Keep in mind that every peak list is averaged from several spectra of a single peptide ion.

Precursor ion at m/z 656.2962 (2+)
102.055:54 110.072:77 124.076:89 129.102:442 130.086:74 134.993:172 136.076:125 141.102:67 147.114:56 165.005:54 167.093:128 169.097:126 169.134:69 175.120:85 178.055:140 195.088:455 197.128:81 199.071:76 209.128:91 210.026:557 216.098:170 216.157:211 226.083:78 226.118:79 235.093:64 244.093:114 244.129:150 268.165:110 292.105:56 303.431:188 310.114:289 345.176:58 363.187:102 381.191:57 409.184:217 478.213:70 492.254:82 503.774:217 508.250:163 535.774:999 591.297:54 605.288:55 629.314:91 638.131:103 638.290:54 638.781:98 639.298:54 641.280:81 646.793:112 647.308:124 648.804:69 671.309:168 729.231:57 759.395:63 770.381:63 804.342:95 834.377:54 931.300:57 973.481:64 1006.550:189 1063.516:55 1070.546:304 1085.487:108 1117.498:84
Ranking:
1. GHDVVYYDKTD (99%)
Modifications: none
Formula: C58H82N14O21
Calculated mass: 1310.5779 Da
Intensity explained: 27%
Bond coverage: 8 of 10
Order taken from the database: G1-H2, T10-D11
What each peak is:
- 235.093: y(2)+
- 363.187: y(3)+
- 478.213: y(4)+
- 641.280: y(5)+
- 804.342: y(6)+
- 1117.498: y(9)+
- 195.088: b(2)+
- 310.114: b(3)+
- 409.184: b(4)+
- 508.250: b(5)+
- 671.309: b(6)+
- 834.377: b(7)+
- 345.176: y(3)-H2O+
- 292.105: b(3)-H2O+
- 167.093: a(2)+
- 381.191: a(4)+
- 110.072: imm(H)
- 136.076: imm(Y)

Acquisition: The sample was obtained from Escherichia coli. Peptides were fragmented with HCD.